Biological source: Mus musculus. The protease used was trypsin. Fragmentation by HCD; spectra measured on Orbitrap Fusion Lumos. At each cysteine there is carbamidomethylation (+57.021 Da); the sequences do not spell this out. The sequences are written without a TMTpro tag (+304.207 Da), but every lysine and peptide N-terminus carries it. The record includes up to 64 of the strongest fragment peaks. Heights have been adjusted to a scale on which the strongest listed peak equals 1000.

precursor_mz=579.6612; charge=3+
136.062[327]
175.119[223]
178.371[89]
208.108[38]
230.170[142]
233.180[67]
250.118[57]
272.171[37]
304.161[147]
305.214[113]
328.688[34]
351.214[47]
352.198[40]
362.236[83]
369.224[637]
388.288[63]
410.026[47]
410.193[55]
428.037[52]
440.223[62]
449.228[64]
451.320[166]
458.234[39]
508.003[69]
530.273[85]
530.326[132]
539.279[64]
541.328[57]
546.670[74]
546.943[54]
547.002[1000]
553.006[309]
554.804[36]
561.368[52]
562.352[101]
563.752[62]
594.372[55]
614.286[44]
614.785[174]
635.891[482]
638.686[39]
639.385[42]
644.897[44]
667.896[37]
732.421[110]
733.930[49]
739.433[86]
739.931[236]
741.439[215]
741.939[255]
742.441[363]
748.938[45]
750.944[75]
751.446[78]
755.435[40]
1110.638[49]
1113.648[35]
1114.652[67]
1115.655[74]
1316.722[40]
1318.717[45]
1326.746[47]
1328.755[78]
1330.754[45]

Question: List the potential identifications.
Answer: GPAPQKT(ph)PPR
P(correct): 99%
Close rivals: -

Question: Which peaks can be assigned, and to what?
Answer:
175.12,y_1
272.17,y_2
305.21,tag ion
351.21,y_3-H2O
352.20,y_3-NH3
362.24,b_1
369.22,y_3
530.33,b_3
547.00,precursor-H3PO4+++
594.37,b_6++
635.89,b_7-H3PO4++
639.39,y_9-H3PO4++
755.44,b_5